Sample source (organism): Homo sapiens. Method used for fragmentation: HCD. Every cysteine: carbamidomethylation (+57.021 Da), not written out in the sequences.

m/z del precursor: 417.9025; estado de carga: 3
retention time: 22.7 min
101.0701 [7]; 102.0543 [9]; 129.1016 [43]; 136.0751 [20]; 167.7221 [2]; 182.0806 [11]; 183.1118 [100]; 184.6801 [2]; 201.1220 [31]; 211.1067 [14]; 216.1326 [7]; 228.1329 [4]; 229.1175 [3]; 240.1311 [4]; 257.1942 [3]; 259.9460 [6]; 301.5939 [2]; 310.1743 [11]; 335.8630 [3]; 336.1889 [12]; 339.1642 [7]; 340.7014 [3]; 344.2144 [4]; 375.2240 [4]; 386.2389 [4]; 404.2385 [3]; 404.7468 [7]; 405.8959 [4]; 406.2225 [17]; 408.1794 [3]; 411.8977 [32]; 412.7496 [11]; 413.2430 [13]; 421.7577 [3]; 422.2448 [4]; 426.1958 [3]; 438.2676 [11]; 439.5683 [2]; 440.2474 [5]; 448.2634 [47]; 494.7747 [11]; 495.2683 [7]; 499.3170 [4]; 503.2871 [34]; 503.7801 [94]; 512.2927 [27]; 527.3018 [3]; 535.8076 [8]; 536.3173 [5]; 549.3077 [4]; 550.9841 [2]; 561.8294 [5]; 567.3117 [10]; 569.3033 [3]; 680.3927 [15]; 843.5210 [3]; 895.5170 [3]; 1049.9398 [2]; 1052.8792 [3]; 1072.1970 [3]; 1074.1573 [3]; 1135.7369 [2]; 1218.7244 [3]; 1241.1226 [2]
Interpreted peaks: y8-NH3++ (503.7801) | y7++ (448.2634) | y8-H2O++ (503.2871) | parent-H2O+++ (411.8977) | a2 (201.1220) | y8++ (512.2927) | immonium Y (136.0751) | y5 (680.3927) | b2-H2O (211.1067) | y2 (310.1743) | y3 (438.2676) | y1 (182.0806) | y4 (567.3117) | a1 (102.0543) | b9++ (535.8076) | internal SK (216.1326) | b3-H2O (339.1642) | immonium Q (101.0701) | y6++ (404.7468) | y9++ (561.8294) | internal VQ (228.1329) | y4-H2O (549.3077) | internal EKK (386.2389) | y5++ (340.7014) | internal KK (257.1942) | b9-NH3++ (527.3018) | b4-H2O (426.1958) | b2 (229.1175) | y7 (895.5170)
Rank 1: EVQSKIEKKY (confidence 0.99)
Monoisotopic mass: 1250.6871 Da
Mass error: -1.1 ppm
Intensity explained: 59%
Protein: Transgelin (TAGLN, Q01995)
Location: 13-22
Taxon: Homo sapiens
Stretches of unproven order: none